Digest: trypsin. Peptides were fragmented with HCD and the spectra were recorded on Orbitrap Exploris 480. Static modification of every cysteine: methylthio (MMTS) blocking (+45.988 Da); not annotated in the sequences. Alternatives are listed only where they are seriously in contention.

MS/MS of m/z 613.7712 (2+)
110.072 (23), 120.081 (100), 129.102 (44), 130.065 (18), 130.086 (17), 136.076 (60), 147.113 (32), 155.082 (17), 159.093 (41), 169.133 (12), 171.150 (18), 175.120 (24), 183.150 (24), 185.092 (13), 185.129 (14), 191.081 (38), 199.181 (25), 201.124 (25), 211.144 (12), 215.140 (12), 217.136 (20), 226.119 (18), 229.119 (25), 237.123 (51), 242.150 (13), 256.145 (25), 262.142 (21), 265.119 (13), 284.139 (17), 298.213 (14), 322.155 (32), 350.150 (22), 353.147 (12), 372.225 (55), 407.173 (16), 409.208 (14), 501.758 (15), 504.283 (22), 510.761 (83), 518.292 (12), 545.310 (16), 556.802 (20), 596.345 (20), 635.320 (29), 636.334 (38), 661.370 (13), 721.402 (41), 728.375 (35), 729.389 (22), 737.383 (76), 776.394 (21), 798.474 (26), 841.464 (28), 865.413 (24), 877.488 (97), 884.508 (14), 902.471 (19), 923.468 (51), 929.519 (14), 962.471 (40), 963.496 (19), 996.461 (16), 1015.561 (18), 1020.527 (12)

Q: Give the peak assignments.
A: 147.113: y1, 262.142: y2, 409.208: y3, 636.334: y5, 737.383: y6, 923.468: y7, 510.761: y8^2+, 129.102: y1-H2O, 130.086: y1-NH3, 504.283: y4-H2O, 501.758: y8-H2O^2+, 120.081: immonium F, 159.093: immonium W

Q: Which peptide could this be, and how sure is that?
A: CGPWTNLFDK, probability 99%

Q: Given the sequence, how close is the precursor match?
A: The computed m/z is 613.7703; the error is therefore +1.5 ppm.

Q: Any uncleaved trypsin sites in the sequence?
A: None present.

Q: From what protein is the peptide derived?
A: Lipid droplet-associated hydrolase (Ldah, Q5HZX7), residues 28 to 37; it is shared, with other genes numbering 1.

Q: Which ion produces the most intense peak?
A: The peak at m/z 120.081 belongs to immonium F, i.e. the immonium ion of phenylalanine.